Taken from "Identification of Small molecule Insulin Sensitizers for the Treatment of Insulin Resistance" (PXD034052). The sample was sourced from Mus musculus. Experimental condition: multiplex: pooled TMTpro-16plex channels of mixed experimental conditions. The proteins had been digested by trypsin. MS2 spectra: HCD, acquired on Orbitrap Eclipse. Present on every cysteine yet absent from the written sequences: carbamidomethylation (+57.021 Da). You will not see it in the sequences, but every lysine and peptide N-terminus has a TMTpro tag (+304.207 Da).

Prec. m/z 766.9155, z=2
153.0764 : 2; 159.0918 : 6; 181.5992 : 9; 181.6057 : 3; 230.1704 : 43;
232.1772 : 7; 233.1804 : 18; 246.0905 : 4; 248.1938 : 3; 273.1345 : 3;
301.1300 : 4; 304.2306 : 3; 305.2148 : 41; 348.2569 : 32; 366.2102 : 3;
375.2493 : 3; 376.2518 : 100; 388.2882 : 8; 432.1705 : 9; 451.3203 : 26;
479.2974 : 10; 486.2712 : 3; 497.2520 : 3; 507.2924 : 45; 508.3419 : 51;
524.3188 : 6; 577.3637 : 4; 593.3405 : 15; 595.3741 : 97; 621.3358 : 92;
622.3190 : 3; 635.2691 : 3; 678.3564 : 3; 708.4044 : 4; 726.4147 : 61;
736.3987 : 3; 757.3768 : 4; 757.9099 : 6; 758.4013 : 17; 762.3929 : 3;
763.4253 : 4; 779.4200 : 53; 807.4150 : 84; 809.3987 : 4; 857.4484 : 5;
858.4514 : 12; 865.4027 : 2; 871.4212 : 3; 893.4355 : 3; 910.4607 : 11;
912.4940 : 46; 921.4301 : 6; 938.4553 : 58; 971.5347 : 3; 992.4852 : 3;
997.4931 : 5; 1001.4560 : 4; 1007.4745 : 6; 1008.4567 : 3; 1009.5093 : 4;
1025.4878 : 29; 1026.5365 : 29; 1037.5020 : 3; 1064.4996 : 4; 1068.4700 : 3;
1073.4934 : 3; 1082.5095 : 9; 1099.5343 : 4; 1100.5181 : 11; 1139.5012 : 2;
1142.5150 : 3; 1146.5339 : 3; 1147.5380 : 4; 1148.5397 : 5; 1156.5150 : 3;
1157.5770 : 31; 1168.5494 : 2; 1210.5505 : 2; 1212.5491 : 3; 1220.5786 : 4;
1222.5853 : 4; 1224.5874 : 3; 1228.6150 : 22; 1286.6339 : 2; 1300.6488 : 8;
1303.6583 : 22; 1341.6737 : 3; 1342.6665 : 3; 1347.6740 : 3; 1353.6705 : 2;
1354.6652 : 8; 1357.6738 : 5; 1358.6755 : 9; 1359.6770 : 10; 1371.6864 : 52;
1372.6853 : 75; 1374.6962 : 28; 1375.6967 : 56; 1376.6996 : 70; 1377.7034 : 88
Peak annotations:
159.0918	imm. W
246.0905	MN internal
273.1345	NW-CO internal
301.1300	NW internal
305.2148	cleaved tag
348.2569	a1+
376.2518	b1+
432.1705	MNW internal
451.3203	y1+
479.2974	a2+
507.2924	b2+
508.3419	y2+
577.3637	y3-H2O+
593.3405	a3+
595.3741	y3+
621.3358	b3+
708.4044	y4-H2O+
726.4147	y4+
757.9099	p-H2O++
758.4013	p-NH3++
779.4200	a4+
807.4150	b4+
910.4607	a5+
912.4940	y5+
921.4301	b5-NH3+
938.4553	b5+
997.4931	a6+
1007.4745	b6-H2O+
1008.4567	b6-NH3+
1009.5093	y6-NH3+
1025.4878	b6+
1026.5365	y6+
1064.4996	b7-H2O+
1082.5095	b7+
1157.5770	y7+
Candidates:
#1 AMNWMSGK | 99%
PTMs: only the fixed ones | Molecular formula: C55[13C]14H111N13[15N]4O17S2 | Theoretical neutral mass: 1531.8136 Da | Share of listed intensity explained: 59% | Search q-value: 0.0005 | Protein match: ATP-dependent 6-phosphofructokinase, muscle type (Pfkm, P47857) | Observed mass: 1531.816 Da